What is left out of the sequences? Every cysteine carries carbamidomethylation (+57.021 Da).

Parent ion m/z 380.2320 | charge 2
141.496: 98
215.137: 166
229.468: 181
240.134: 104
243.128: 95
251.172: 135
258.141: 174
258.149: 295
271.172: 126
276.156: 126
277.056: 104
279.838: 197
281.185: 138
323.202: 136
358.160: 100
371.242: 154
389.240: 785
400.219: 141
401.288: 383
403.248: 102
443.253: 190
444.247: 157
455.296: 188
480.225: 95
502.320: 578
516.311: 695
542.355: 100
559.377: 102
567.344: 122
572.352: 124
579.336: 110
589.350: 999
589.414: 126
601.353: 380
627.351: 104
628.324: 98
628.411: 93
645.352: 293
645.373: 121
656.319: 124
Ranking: {"GISILEK": 0.45, "GLSLLEK": 0.45}
Fragment annotation for the first candidate:
589.350,y5
389.240,y3
502.320,y4
258.149,b3
443.253,int SILE
276.156,y2
240.134,b3-H2O

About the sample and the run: In terms of species, the sample is from Homo sapiens. Experimental condition: strain: FreeStyle 293-F; material: cells; treatment: GIP (1-42); dose: 1 µM; time: 10 min. Protease: trypsin.